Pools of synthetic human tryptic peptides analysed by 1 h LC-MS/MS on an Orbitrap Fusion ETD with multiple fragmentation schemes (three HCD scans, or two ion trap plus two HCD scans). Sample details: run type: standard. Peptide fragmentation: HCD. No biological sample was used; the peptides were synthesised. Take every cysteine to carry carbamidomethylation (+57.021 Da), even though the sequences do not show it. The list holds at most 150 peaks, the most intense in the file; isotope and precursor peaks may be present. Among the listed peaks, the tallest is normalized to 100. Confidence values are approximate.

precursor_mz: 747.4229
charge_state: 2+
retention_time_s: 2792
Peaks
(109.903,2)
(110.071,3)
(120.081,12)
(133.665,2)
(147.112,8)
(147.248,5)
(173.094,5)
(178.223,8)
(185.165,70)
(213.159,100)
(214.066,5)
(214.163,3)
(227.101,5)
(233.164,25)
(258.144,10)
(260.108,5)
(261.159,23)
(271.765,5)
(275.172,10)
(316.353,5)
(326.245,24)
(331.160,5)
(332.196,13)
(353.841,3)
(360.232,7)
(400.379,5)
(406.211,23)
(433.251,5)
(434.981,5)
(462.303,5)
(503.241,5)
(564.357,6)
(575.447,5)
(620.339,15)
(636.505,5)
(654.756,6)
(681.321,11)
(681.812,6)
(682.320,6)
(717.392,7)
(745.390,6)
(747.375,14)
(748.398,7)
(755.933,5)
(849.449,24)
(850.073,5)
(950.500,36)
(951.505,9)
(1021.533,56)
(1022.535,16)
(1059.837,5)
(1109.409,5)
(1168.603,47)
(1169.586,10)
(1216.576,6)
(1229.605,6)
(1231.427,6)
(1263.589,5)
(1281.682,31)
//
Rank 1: LVLFATTQTIMQK (prob. 99%)
PTMs: none
Formula: C68H116N16O19S
Theoretical neutral mass: 1492.8323 Da
Matched intensity: 73%
Cleavages seen: 9 of 12
Neutral mass: 1492.831 Da
Labelled peaks: 147.112 is y1, 275.172 is y2, 406.211 is y3, 620.339 is y5, 849.449 is y7, 950.500 is y8, 1021.533 is y9, 1168.603 is y10, 1281.682 is y11, 213.159 is b2, 326.245 is b3, 258.144 is y2-NH3, 185.165 is a2, 173.094 is AT internal, 233.164 is LF-CO internal, 260.108 is MQ internal, 261.159 is LF internal, 331.160 is TTQ internal, 332.196 is LFA internal, 120.081 is Imm-F, 214.163 is b2 iso1, 951.505 is y8 iso1, 1022.535 is y9 iso1